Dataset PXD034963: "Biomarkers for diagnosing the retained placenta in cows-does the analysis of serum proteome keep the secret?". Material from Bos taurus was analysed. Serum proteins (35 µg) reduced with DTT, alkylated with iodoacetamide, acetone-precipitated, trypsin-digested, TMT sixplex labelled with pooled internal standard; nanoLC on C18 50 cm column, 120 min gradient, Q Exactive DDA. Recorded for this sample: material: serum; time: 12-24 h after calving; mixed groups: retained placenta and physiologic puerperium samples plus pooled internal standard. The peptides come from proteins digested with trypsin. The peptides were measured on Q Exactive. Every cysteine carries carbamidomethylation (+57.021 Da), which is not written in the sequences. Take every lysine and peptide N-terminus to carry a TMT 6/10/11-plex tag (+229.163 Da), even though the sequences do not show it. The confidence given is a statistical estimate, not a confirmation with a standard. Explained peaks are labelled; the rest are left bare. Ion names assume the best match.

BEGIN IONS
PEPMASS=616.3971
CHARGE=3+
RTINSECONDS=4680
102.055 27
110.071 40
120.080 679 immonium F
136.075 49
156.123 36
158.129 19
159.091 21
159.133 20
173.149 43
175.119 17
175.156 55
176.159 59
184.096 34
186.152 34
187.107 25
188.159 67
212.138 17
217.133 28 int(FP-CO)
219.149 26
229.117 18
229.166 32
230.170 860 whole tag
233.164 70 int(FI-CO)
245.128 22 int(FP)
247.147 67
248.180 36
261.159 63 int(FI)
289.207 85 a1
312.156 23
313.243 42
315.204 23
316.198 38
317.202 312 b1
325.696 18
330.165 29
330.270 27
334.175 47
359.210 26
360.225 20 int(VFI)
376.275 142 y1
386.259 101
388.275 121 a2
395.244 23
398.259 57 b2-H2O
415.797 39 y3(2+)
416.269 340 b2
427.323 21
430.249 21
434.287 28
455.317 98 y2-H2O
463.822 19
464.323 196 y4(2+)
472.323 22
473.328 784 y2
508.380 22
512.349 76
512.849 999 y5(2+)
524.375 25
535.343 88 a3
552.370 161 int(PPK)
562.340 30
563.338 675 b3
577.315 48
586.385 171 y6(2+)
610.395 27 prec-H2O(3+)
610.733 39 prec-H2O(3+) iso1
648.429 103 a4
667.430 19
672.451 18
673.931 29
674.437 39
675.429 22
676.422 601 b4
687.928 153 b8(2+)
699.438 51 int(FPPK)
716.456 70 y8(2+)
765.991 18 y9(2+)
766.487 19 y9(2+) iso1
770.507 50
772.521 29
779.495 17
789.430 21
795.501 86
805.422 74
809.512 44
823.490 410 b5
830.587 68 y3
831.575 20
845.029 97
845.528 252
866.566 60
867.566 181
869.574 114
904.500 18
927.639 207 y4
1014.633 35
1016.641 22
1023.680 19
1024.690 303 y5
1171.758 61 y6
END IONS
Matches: {"SVFIFPPKPK": "almost certain, 99%"}
Mods: only the fixed ones; Elemental formula: C83[13C]12H150N15[15N]3O18; Calculated monoisotopic mass: 1846.1689 Da; Precursor mass error: +0.3 ppm; Backbone bonds with an ion: 9 of 9; Neutral mass: 1846.169 Da; Peptide ends: one end was not made by the enzyme